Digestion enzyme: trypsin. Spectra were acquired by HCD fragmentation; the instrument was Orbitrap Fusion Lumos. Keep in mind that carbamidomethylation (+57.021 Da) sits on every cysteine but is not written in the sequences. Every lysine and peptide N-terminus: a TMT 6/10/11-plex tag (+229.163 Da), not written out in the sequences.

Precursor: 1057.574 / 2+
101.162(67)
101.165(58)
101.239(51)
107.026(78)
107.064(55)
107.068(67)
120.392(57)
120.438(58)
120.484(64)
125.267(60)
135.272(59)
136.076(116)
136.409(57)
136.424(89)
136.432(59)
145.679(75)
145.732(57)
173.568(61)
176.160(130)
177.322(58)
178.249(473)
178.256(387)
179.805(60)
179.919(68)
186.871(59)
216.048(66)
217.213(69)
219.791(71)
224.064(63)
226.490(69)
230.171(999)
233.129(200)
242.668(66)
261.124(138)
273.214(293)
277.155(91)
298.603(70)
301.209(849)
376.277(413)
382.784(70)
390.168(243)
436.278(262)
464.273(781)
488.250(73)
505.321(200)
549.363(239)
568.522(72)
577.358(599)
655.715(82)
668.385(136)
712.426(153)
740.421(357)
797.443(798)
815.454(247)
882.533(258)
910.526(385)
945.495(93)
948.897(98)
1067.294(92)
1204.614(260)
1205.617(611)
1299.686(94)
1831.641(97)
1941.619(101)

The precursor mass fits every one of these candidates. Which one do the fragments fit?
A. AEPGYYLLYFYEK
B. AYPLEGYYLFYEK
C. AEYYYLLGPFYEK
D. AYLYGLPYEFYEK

Choice D (AYLYGLPYEFYEK).

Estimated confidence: high, 99%
Explained peaks: 136.076 Y immonium, 230.171 tag ion, 233.129 int PY-CO, 261.124 int PY, 273.214 a1, 277.155 int YL, 301.209 b1, 376.277 y1, 390.168 int PYE, 436.278 a2, 464.273 b2, 505.321 y2, 549.363 a3, 577.358 b3, 668.385 y3, 712.426 a4, 740.421 b4, 797.443 b5, 815.454 y4, 882.533 a6, 910.526 b6, 1204.614 y7, 1299.686 b9